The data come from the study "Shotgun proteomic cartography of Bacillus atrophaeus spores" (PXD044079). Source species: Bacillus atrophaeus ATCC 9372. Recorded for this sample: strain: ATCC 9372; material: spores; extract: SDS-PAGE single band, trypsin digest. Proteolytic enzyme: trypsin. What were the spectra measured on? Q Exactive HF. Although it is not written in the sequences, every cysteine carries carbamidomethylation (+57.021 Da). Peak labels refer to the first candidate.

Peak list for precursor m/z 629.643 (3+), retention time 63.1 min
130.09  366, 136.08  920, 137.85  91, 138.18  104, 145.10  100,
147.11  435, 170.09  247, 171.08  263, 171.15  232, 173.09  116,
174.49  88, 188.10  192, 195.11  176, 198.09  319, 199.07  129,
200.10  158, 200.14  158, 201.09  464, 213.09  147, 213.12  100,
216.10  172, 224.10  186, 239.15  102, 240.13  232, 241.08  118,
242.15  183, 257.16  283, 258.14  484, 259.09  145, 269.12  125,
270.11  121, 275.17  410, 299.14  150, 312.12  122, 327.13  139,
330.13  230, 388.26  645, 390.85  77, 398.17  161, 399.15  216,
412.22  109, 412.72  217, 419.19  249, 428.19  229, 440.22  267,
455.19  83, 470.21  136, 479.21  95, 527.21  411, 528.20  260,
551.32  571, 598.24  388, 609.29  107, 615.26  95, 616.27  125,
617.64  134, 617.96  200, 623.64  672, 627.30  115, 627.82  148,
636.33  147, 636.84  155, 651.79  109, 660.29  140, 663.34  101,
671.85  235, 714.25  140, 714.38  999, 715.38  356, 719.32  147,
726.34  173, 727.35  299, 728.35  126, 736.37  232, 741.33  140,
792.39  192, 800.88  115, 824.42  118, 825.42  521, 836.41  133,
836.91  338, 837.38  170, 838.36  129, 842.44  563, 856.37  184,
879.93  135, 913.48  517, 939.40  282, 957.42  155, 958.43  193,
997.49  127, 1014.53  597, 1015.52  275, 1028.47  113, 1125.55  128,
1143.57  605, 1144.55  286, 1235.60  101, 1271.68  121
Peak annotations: y1 (147.11) | y2 (275.17) | y3 (388.26) | y4 (551.32) | y5 (714.38) | y6 (842.44) | y7 (913.48) | y8 (1014.53) | y9 (1143.57) | y10 (1271.68) | y10++ (636.33) | y11++ (671.85) | y12++ (736.37) | y13++ (800.88) | y14++ (836.41) | y15++ (879.93) | b2 (216.10) | b6 (616.27) | y1-NH3 (130.09) | y2-H2O (257.16) | y2-NH3 (258.14) | y6-NH3 (825.42) | y8-NH3 (997.49) | y9-H2O (1125.55) | y10-NH3++ (627.82) | y11-NH3++ (663.34) | y13-NH3++ (792.39) | b2-H2O (198.09) | b2-NH3 (199.07) | b3-H2O (269.12) | b3-NH3 (270.11) | b4-H2O (398.17) | b4-NH3 (399.15) | b5-H2O (527.21) | b5-NH3 (528.20) | b6-H2O (598.24) | b7-H2O (726.34) | b8-NH3 (856.37) | b8-H2O++ (428.19) | b9-NH3 (957.42) | b9-NH3++ (479.21) | b10-NH3 (1028.47) | b12-NH3++ (660.29) | b13-H2O++ (741.33) | a2 (188.10) | precursor-H2O+++ (623.64) | int TA-CO (145.10) | int TA (173.09) | int AQ (200.10) | int AK (200.14) | int AE (201.09) | int EE-H2O (241.08) | int LQ (242.15) | int EE (259.09) | int YY-CO (299.14) | int AEE-H2O (312.12) | int YY (327.13) | int AEE (330.13) | int YYL (440.22) | int QYY (455.19) | Y immonium (136.08) | y10++ M+1 (636.84)
Match: QSAEEAKETAQYYLQK
How sure: confident, 99%
PTMs: none
Molecular formula: C82H127N21O30
Bond coverage: 15 of 15
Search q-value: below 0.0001
From protein: Glutamine ABC transporter (ATP-binding protein) (BATR1942_11430, A0ABM5LZR0)
Species: Bacillus atrophaeus
Order not fixed by the main ion series: none